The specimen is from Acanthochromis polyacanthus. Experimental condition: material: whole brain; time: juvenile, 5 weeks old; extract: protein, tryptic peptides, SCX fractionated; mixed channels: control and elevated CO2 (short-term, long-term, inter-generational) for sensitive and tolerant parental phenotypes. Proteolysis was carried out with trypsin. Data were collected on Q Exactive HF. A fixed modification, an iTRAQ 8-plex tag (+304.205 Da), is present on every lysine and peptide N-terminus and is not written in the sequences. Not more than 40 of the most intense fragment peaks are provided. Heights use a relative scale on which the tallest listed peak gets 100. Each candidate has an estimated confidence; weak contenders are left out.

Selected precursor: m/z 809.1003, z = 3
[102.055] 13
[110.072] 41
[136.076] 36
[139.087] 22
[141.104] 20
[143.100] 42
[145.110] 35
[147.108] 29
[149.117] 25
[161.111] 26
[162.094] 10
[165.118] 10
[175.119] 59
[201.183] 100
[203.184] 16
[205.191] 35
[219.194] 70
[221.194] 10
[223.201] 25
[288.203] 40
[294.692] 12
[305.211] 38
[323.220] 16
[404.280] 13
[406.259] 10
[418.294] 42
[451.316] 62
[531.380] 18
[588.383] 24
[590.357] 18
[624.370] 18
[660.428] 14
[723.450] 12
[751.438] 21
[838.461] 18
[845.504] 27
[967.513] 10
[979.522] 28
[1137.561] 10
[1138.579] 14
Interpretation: TFAVDETSVSGYIYHK
Confidence: 90%
PTMs: only the fixed ones; Calculated monoisotopic mass: 2424.2786 Da; Error: +0.2 ppm; Precursor neutral mass: 2424.279 Da; Order taken from the database: F2-A3, V4-D5, T7-I13
Identified fragments:
mz,ion
102.055,imm(E)
110.072,imm(H)
136.076,imm(Y)
294.692,y2²⁺
305.211,cleaved tag
406.259,b1
451.316,y1
588.383,y2
624.370,b3
751.438,y3
838.461,b5
967.513,b6
1137.561,b8-H2O